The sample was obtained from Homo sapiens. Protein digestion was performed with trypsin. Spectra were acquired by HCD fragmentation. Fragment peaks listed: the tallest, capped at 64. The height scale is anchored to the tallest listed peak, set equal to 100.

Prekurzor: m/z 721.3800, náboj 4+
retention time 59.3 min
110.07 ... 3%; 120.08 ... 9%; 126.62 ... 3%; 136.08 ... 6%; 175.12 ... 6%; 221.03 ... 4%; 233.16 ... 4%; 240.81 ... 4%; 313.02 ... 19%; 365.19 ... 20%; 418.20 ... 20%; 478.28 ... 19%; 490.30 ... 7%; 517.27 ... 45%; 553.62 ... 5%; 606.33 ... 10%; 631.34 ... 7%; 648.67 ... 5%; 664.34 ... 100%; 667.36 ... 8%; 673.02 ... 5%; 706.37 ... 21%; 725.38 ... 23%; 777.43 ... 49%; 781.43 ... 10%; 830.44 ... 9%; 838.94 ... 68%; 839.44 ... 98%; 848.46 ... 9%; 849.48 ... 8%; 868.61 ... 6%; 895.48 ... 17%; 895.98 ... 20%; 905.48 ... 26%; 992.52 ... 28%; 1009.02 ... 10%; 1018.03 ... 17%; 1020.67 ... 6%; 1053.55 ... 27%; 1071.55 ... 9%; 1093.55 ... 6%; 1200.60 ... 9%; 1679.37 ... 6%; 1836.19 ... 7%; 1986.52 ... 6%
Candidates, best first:
#1 INHLGAPSPRYLELDLTSGALFVNER - 98%
Chemical formula: C129H204N36O39 | Monoisotopic mass: 2881.5086 Da | Mass error: -6.2 ppm | Bond coverage: 14 of 25 | Neutral mass: 2881.491 Da | Residues whose order the peaks leave open: I1-H3, G5-A6, P7-L14, N24-E25
Matched peaks:
110.07,imm H
120.08,imm F
136.08,imm Y
175.12,y_1
365.19,b_3
418.20,y_3
478.28,b_4
517.27,y_4
606.33,b_6
664.34,y_5
777.43,y_6
781.43,b_14++
830.44,y_7-H2O
838.94,b_15++
839.44,b_15++ M+1
848.46,y_7
895.48,b_16++
895.98,b_16++ M+1
905.48,y_8
992.52,y_9
1009.02,b_19-H2O++
1018.03,b_19++
1053.55,b_20++
1093.55,y_10